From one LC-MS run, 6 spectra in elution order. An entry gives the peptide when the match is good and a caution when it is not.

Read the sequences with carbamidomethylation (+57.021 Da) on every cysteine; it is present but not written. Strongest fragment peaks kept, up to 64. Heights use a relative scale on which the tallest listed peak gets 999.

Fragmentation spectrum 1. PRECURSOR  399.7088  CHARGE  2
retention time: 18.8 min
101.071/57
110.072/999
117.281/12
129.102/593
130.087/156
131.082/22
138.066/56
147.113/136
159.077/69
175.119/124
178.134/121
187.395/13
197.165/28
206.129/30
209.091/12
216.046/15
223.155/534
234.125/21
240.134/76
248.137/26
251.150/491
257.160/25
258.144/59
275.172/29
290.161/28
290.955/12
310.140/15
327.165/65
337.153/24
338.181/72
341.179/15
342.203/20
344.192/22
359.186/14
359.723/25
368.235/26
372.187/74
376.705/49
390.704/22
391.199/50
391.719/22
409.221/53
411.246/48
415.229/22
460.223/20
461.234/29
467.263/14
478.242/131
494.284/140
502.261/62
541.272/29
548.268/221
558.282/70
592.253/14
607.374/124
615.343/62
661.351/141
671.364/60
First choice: HLSEGQK - confident, 98%
Modified residues: none
Explained intensity: 66%
Backbone bonds with an ion: 5 of 6
What each peak is:
101.071: Imm-Q
110.072: Imm-H
129.102: y1-H2O
130.087: y1-NH3
147.113: y1
223.155: a2
251.150: b2
257.160: y2-H2O
258.144: y2-NH3
275.172: y2
338.181: b3
390.704: precursor-H2O²⁺
391.199: precursor-NH3²⁺
461.234: y4
548.268: y5
661.351: y6

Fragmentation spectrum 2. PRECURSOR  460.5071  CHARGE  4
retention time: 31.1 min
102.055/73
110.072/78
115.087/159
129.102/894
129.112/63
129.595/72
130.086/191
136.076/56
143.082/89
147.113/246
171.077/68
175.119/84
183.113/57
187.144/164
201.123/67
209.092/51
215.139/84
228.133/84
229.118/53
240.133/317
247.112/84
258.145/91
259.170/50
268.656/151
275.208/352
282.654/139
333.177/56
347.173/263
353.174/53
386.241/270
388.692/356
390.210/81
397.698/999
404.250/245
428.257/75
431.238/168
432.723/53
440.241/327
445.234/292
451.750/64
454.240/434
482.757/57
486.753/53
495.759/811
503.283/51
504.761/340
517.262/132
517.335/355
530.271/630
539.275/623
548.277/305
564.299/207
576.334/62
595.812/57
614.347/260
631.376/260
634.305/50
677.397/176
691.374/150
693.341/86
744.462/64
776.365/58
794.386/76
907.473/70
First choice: AAQRHETLTSLNLEKK - confident, 99%
Modified residues: none
Explained intensity: 78%
Backbone bonds with an ion: 12 of 15
What each peak is:
102.055: Imm-E
110.072: Imm-H
115.087: a2
129.102: y1-H2O
129.112: Imm-R
129.595: y2-NH3²⁺
130.086: y1-NH3
143.082: b2
147.113: y1
183.113: int. SL-H2O
187.144: int. TL-CO
201.123: int. SL
215.139: int. TL
228.133: int. LN
240.133: int. EK-H2O
258.145: int. EK
259.170: y4²⁺
275.208: y2
282.654: b5²⁺
347.173: b6²⁺
386.241: y3-H2O
388.692: b7-H2O²⁺
397.698: b7²⁺
404.250: y3
445.234: b8-H2O²⁺
454.240: b8²⁺
495.759: b9-H2O²⁺
504.761: b9²⁺
517.335: y4
539.275: b10-H2O²⁺
548.277: b10²⁺
564.299: b5
595.812: b11-H2O²⁺
614.347: y5-NH3
631.376: y5
693.341: b6
744.462: y6
776.365: b7-H2O
794.386: b7
907.473: b8

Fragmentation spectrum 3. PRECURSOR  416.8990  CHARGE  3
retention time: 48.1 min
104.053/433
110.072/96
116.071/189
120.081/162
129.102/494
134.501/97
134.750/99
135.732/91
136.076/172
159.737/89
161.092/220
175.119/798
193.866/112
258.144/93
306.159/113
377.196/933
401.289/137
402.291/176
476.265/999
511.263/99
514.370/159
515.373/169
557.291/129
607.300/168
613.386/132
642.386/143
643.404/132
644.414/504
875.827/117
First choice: IKATDLMVAMR - fairly confident, 95%
Modified residues: none
Explained intensity: 49%
Backbone bonds with an ion: 5 of 10
What each peak is:
104.053: Imm-M
175.119: y1
306.159: y2
377.196: y3
476.265: y4
607.300: y5
642.386: b6

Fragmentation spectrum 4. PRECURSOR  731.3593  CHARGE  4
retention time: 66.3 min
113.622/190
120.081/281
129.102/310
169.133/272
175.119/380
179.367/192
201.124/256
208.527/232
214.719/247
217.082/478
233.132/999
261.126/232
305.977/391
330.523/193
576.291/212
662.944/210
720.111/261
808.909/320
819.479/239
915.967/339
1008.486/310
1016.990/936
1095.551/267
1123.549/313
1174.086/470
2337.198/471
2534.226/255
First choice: M[Oxidation]ISEVTGGVSDTISYRDFVNMMLGKR - fairly confident, 90%
Modified residues: oxidation on M1
Explained intensity: 57%
Backbone bonds with an ion: 7 of 25
What each peak is:
120.081: Imm-F
175.119: y1
201.124: int. IS
217.082: int. SE
233.132: a2
261.126: b2
808.909: y13²⁺
915.967: y15²⁺
1008.486: y17-NH3²⁺
1016.990: y17²⁺
1123.549: y20²⁺
1174.086: y21²⁺

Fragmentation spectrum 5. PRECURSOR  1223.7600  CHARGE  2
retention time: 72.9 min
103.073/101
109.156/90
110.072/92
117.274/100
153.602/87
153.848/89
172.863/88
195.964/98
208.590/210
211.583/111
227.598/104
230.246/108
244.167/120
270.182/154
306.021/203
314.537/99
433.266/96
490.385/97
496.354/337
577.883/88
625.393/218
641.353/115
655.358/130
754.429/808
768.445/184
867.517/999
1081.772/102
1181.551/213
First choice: none found

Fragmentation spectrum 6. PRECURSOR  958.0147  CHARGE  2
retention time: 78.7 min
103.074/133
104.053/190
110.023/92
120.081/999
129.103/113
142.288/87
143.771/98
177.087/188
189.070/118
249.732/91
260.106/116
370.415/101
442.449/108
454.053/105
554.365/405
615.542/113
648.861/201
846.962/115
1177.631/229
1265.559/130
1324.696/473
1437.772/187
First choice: KNVLVTGGFFGGFLLGMAS - fairly confident, 90%
Modified residues: none
Explained intensity: 66%
Backbone bonds with an ion: 5 of 18
What each peak is:
104.053: Imm-M
120.081: Imm-F
177.087: y2
189.070: int. GM
260.106: int. GMA
554.365: b5
1177.631: b12
1324.696: b13
1437.772: b14

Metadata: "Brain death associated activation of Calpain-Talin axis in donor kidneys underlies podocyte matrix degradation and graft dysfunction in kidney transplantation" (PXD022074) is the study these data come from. The material is from Homo sapiens. Conditions of this sample: run type: fraction series; material: kidney cortex biopsy, pooled; fraction: gel slice 22. Digestion: trypsin. MS used: Q Exactive HF.